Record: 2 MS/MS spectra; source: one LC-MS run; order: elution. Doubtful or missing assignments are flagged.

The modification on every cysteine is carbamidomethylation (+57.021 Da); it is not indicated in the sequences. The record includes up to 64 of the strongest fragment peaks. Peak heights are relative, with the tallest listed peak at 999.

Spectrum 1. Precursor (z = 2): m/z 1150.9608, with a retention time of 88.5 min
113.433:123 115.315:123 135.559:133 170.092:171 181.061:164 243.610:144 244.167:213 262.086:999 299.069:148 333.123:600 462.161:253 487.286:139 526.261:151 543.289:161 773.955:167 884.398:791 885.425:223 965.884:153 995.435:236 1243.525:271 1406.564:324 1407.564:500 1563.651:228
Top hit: none found
Observed mass: 2299.907 Da

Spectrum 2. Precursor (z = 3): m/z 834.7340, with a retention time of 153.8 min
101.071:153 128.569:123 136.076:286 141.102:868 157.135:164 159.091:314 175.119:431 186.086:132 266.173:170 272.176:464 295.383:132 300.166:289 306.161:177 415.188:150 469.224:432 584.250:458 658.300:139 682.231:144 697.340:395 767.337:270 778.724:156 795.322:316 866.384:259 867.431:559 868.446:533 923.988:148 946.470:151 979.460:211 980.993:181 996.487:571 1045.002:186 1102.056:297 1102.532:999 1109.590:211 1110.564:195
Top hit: LWDQDIAIAGTGQIEGLLDYMR, carrying an aluminium ion in place of three protons (+23.958 Da) at an undetermined site
How sure: high, 90%
Observed mass: 2501.180 Da
Marked peaks: imm Q 101.071 | imm Y 136.076 | imm W 159.091 | y1+ 175.119 | int GQ 186.086 | a2+ 272.176 | b2+ 300.166 | y2+ 306.161 | y3+ 469.224 | y4+ 584.250 | b5+ 682.231 | y5+ 697.340 | b6+ 795.322 | y7+ 867.431 | b8+ 979.460 | y8+ 996.487

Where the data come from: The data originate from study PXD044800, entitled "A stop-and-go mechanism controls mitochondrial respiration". The sample under study is from Saccharomyces cerevisiae. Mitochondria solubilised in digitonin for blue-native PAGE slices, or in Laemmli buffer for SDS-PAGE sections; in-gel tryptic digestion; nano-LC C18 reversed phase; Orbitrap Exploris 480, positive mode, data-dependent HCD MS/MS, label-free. Sample details: material: mitochondria. Enzyme used for proteolysis: trypsin. Acquired on Orbitrap Exploris 480.